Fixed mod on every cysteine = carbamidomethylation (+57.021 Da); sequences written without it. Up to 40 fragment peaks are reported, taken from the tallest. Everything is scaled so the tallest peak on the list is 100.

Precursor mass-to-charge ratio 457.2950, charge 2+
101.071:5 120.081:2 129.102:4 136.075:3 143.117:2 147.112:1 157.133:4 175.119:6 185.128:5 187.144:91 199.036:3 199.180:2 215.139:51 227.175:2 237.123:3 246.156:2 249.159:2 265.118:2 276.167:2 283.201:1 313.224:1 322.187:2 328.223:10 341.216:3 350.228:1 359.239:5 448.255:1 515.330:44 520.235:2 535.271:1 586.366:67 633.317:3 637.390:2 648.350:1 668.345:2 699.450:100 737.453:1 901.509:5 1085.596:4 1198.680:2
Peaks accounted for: 175.119 y1 | 246.156 y2 | 359.239 y3 | 515.330 y5 | 586.366 y6 | 699.450 y7 | 350.228 y7(2+) | 215.139 b2 | 328.223 b3 | 187.144 a2 | 157.133 int(LA-28) | 185.128 int(LA) | 199.180 int(LL-28) | 227.175 int(LL) | 341.216 int(LAGV)
Candidates, best first:
1. TLLAGVIAR | very high
Modifications: none; Matched intensity: 87%; Order not fixed by the main ion series: T1-L2, G5-V6

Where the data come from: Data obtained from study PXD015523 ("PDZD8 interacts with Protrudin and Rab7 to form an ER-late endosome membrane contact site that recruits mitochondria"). Derived from Homo sapiens. Sample details: strain: HCT116; material: cells; treatment: DSP crosslinking; extract: immunoprecipitation, on-bead tryptic digest. Peptides were generated by digestion with trypsin. Note that the instrument was Q Exactive Plus. Where isotope peaks gave a fragment's charge, it was converted to its singly charged m/z.